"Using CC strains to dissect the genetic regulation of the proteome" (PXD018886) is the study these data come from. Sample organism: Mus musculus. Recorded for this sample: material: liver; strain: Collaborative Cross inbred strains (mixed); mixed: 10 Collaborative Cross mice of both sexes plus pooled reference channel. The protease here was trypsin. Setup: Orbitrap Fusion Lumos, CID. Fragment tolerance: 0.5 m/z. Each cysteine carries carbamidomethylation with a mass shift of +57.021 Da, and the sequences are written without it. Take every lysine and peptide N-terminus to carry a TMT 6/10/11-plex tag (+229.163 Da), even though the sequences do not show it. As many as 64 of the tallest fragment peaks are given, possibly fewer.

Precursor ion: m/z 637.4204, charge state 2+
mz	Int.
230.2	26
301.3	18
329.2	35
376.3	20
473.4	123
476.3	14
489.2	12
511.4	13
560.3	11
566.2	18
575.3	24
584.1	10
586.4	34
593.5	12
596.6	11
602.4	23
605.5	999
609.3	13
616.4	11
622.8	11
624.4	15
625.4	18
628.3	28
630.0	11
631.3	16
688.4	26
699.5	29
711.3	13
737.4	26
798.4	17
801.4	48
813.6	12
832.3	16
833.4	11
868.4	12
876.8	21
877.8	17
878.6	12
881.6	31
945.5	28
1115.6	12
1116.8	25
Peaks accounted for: b1 (329.2), y1 (376.3), y2 (473.4), b3 (575.3), y3 (586.4), precursor-H2O++ (628.3), b4 (688.4), y4 (699.5), b5 (801.4), y6 (945.5)
Plausible peptides:
* VM[Oxidation]VILPK - firm
Modifications: oxidation on M2
Chemical formula: C54[13C]8H110N10[15N]2O13S
Precursor error: +1.4 ppm
Explained intensity: 21%
Backbone bonds with an ion: 5 of 6
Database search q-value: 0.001
Protein: Acyl-coenzyme A synthetase ACSM3, mitochondrial (Acsm3, Q3UNX5)
Measured neutral mass: 1272.826 Da